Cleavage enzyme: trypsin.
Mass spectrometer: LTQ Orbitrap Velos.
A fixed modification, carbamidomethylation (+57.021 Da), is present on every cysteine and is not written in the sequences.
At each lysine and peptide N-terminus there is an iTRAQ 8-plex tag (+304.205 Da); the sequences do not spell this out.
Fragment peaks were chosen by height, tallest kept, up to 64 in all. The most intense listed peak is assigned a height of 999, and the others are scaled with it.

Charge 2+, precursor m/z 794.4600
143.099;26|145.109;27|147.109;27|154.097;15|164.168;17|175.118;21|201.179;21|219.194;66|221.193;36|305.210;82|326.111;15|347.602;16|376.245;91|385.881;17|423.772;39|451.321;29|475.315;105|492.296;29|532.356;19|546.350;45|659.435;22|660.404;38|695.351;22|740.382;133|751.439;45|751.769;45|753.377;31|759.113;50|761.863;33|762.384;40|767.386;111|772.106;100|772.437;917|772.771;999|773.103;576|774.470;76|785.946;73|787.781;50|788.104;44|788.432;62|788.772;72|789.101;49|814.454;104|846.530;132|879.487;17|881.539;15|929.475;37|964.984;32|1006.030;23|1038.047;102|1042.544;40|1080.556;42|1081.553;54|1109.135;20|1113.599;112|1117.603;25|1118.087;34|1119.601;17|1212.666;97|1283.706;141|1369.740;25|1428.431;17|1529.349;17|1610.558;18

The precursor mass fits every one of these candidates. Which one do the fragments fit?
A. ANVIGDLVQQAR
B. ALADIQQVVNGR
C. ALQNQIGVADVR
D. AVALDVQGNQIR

Result: D, AVALDVQGNQIR. Number of matched b and y ions: 3 for A, 3 for B, 3 for C and 11 for D.

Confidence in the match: confident
Explained peaks: 175.118: y1; 814.454: y7; 929.475: y8; 1042.544: y9; 1113.599: y10; 1212.666: y11; 376.245: b1; 475.315: b2; 546.350: b3; 659.435: b4; 774.470: b5; 1283.706: b10-NH3; 785.946: precursor-NH3++; 305.210: intact tag